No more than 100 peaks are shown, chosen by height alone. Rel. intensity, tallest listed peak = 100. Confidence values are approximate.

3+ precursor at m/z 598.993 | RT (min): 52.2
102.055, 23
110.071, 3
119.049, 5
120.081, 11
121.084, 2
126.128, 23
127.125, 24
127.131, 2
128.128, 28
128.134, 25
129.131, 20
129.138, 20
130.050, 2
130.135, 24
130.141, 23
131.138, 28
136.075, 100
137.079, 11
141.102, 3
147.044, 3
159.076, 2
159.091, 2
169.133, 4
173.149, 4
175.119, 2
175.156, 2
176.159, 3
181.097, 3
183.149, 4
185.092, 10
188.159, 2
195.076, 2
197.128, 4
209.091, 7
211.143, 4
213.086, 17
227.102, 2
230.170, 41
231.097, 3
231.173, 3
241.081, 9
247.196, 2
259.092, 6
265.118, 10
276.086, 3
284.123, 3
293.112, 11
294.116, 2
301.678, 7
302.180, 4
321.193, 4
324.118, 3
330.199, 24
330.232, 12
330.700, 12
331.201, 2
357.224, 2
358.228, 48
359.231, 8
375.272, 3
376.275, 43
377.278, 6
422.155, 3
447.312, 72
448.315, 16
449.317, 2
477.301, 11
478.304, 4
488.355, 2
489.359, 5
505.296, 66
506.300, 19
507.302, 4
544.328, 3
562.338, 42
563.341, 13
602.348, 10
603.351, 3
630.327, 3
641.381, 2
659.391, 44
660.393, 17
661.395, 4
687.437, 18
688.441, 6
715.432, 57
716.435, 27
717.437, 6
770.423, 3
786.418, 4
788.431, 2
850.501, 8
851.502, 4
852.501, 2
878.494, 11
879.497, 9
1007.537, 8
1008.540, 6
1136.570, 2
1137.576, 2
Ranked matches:
- (tmt)-QFPLYEEPDAK(tmt) (almost certain)
Formula: C78[13C]8H129N15[15N]2O24
Theoretical neutral mass: 1793.9605 Da
Explained intensity: 93%
Cleavages seen: 10 of 10
Protein: A-kinase anchor protein 8 (Akap8, Q9DBR0)
Species: Mus musculus
Order not shown by the fragments: none
Assignments: 376.275 (y1), 447.312 (y2), 562.338 (y3), 659.391 (y4), 330.199 (y4^2+), 788.431 (y5), 358.228 (b1), 505.296 (b2), 602.348 (b3), 715.432 (b4), 878.494 (b5), 1007.537 (b6), 1136.570 (b7), 544.328 (y3-18), 641.381 (y4-18), 321.193 (y4-18^2+), 770.423 (y5-18), 330.232 (a1), 477.301 (a2), 687.437 (a4), 850.501 (a5), 183.149 (int(PL-28)), 185.092 (int(PD-28)), 209.091 (int(EP-18)), 211.143 (int(PL)), 213.086 (int(PD)), 227.102 (int(EP)), 231.097 (int(EE-28)), 241.081 (int(EE-18)), 259.092 (int(EE)), 265.118 (int(YE-28)), 284.123 (int(PDA)), 293.112 (int(YE)), 422.155 (int(YEE)), 102.055 (imm E), 120.081 (imm F), 136.075 (imm Y), 230.170 (intact tag), 126.128 (reporter), 127.125 (reporter), 127.131 (reporter), 128.128 (reporter), 128.134 (reporter), 129.131 (reporter), 129.138 (reporter), 130.135 (reporter), 130.141 (reporter), 131.138 (reporter), 121.084 (imm F M+1), 137.079 (imm Y M+1), 231.173 (intact tag M+1), 294.116 (int(YE) M+1), 330.700 (y4^2+ M+1), 331.201 (y4^2+ M+2), 359.231 (b1 M+1), 377.278 (y1 M+1), 448.315 (y2 M+1), 449.317 (y2 M+2), 478.304 (a2 M+1), 506.300 (b2 M+1), 507.302 (b2 M+2), 563.341 (y3 M+1), 603.351 (b3 M+1), 660.393 (y4 M+1), 661.395 (y4 M+2), 688.441 (a4 M+1), 716.435 (b4 M+1), 717.437 (b4 M+2), 851.502 (a5 M+1), 852.501 (a5 M+2), 879.497 (b5 M+1), 1008.540 (b6 M+1), 1137.576 (b7 M+1)

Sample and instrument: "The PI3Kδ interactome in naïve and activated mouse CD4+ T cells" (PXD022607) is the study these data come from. Species of origin: Mus musculus. Experimental condition: material: CD4+ T cell blasts; extract: streptavidin affinity purification; mixed: p110δ-AviTag vs control pull-down, unstimulated vs TCR-stimulated. Digestion was done with trypsin. The spectra come from Q Exactive Plus, and fragmentation was by HCD.